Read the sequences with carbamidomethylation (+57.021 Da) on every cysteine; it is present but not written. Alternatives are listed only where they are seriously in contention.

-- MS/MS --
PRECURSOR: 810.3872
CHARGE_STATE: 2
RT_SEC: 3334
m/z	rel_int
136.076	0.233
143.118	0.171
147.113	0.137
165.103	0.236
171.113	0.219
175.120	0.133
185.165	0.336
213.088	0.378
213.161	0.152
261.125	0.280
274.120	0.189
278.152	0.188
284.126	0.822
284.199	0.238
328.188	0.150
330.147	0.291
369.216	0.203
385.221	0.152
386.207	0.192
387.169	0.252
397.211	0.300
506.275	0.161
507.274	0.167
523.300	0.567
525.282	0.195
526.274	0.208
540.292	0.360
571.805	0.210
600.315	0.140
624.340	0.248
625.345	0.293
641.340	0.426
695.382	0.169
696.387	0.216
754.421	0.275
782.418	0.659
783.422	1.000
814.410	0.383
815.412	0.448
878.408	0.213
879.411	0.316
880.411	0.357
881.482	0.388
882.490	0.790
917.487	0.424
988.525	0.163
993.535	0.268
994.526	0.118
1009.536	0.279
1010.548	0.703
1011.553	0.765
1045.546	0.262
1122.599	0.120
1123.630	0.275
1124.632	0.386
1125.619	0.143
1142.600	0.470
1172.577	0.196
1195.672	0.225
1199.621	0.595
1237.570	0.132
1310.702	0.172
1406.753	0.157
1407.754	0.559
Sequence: [+42.0106]-AFCGPGAYLTHQQK
Reliability: 99%
PTMs: acetylation on the N-terminus
Theoretical neutral mass: 1618.7562 Da
Share of listed intensity explained: 22%
Bond coverage: 10 of 13
Protein's organism: Zalophus californianus
Residues whose order the peaks leave open: A1-F2, H11-Q13
Marked peaks: 136.076: Y immonium | 147.113: y1 | 261.125: b2 | 385.221: y3-H2O | 386.207: y3-NH3 | 540.292: y4 | 571.805: y10^2+ | 600.315: y11^2+ | 641.340: y5 | 754.421: y6 | 917.487: y7 | 988.525: y8 | 1045.546: y9 | 1142.600: y10 | 1199.621: y11

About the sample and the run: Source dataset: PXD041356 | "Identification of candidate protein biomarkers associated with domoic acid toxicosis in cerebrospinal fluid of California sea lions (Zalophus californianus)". Sample source (organism): Zalophus californianus. Proteomics of cerebrospinal fluid from stranded California sea lions to find candidate biomarkers of domoic acid toxicosis. Animals were grouped as acute toxicosis (n=8), chronic toxicosis (n=19) or no toxicosis (n=13), with 40 post-mortem CSF samples analysed label-free. Proteins were subjected to digestion with trypsin. Spectra from Orbitrap Fusion Lumos.